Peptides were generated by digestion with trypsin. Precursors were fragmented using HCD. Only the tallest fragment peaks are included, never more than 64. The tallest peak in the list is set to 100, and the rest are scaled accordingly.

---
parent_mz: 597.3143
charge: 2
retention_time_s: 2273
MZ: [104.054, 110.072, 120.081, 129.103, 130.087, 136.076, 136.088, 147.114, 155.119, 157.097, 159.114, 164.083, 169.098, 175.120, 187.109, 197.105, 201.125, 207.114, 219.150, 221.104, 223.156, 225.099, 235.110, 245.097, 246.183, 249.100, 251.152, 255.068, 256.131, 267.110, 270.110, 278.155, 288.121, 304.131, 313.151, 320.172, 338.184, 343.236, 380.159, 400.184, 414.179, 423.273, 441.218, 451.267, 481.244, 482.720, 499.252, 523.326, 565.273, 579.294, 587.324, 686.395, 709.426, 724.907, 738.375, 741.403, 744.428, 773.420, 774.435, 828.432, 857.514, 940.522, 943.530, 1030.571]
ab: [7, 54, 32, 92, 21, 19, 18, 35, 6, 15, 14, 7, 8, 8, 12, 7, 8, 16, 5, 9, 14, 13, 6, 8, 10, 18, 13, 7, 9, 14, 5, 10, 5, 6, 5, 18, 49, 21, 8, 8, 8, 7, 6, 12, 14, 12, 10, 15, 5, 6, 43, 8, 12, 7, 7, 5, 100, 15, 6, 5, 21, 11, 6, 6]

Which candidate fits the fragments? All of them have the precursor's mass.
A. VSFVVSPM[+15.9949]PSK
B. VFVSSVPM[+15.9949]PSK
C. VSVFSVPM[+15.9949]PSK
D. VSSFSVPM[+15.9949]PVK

Option D: VSSFSVPM[+15.9949]PVK. Tally of matched b and y ions: 2 for A, 1 for B, 2 for C and 7 for D.

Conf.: probable, 90%
Peak labels: 147.114 = y1; 246.183 = y2; 343.236 = y3; 587.324 = y5; 686.395 = y6; 773.420 = y7; 187.109 = b2; 129.103 = y1-H2O; 130.087 = y1-NH3; 523.326 = y5-CH4SO; 709.426 = y7-CH4SO; 943.530 = y9-CH4SO; 169.098 = b2-H2O; 256.131 = b3-H2O; 159.114 = a2; 441.218 = int VPM[+15.9949]P; 104.054 = imm. M; 120.081 = imm. F